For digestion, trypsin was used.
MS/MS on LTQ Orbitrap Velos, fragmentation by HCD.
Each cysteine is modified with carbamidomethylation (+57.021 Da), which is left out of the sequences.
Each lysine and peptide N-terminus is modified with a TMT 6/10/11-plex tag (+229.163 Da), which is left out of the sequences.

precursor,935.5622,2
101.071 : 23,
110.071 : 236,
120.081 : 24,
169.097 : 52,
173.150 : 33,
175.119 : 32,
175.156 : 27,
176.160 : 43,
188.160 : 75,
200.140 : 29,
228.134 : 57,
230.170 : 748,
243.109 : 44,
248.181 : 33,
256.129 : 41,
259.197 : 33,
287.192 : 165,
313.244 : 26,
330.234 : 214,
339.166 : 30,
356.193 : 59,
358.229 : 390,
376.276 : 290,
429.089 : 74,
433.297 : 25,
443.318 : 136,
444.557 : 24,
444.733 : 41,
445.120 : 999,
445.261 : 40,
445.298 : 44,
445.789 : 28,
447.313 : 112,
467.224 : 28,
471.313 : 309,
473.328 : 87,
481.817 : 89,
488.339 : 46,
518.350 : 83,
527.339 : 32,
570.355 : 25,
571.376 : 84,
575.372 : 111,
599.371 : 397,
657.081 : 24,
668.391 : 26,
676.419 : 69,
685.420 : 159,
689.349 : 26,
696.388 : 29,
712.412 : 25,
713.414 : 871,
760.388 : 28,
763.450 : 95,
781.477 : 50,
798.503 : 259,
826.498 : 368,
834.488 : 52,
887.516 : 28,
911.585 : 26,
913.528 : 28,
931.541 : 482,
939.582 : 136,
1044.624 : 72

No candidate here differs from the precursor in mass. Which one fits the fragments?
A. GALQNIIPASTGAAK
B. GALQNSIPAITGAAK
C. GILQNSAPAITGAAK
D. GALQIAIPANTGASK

Answer A: GALQNIIPASTGAAK. In terms of matched b and y ions, the counts are 16 for A, 11 for B, 7 for C and 5 for D.

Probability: 99%
Peaks accounted for: 101.071 -> Imm-Q | 169.097 -> PA internal | 200.140 -> NI-CO internal | 228.134 -> NI internal | 230.170 -> whole tag | 243.109 -> QN internal | 256.129 -> PAS internal | 259.197 -> a1 | 287.192 -> b1 | 330.234 -> a2 | 356.193 -> LQN internal | 358.229 -> b2 | 376.276 -> y1 | 443.318 -> a3 | 447.313 -> y2 | 471.313 -> b3 | 518.350 -> y3 | 570.355 -> y10-H2O^2 | 571.376 -> a4 | 575.372 -> y4 | 599.371 -> b4 | 676.419 -> y5 | 685.420 -> a5 | 696.388 -> b5-NH3 | 713.414 -> b5 | 763.450 -> y6 | 798.503 -> a6 | 826.498 -> b6 | 834.488 -> y7 | 911.585 -> a7 | 913.528 -> y8-H2O | 931.541 -> y8 | 939.582 -> b7 | 1044.624 -> y9